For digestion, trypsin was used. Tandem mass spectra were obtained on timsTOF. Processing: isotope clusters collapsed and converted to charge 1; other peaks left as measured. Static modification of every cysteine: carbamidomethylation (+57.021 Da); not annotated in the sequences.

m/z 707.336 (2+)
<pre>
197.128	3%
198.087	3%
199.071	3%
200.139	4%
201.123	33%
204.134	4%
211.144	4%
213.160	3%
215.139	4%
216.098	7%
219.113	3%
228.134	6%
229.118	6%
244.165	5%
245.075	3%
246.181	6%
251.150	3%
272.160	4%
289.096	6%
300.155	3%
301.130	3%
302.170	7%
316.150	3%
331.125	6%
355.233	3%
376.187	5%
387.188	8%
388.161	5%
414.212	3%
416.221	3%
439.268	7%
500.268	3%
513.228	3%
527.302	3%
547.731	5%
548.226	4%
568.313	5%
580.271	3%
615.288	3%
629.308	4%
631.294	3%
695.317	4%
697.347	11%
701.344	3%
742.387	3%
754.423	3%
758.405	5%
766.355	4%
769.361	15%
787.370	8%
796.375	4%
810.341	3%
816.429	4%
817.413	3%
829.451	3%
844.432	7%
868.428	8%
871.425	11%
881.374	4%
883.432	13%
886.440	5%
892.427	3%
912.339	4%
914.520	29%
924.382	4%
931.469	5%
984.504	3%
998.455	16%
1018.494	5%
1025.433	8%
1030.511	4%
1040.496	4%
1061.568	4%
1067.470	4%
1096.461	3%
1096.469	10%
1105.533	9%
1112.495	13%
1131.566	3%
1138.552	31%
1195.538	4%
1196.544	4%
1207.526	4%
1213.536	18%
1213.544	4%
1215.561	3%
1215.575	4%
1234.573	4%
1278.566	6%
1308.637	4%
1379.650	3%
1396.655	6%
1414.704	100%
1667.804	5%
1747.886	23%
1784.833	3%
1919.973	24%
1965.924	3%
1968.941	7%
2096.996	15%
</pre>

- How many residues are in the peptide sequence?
  It has 12 residues.

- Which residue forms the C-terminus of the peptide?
  V, valine.

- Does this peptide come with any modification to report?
  Negative.

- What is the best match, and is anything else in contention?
  SLTNDWEEHLAV
ID confidence: 0.99

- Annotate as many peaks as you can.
  y4: 439.27
y5: 568.31
y6: 697.35
y7: 883.43
y8: 998.46
y9: 1112.50
y10: 1213.54
b2: 201.12
b3: 302.17
b4: 416.22
y10-H2O: 1195.54
y11-H2O: 1308.64
b5-H2O: 513.23
b9-H2O^2: 547.73
b9-NH3^2: 548.23
b10-H2O: 1207.53
b11-H2O: 1278.57
int TND: 331.13
y10-H2O iso1: 1196.54

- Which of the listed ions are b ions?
  b2, b3 and b4.

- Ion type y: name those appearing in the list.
  y4, y5, y6, y7, y8, y9 and y10.

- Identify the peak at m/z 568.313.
  The peak at m/z 568.313 is y5: the last 5 residues (EHLAV), charge 1+.

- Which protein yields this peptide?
  Heat shock protein HSP 90-alpha (Hsp90aa1, P07901), residues 316 to 327.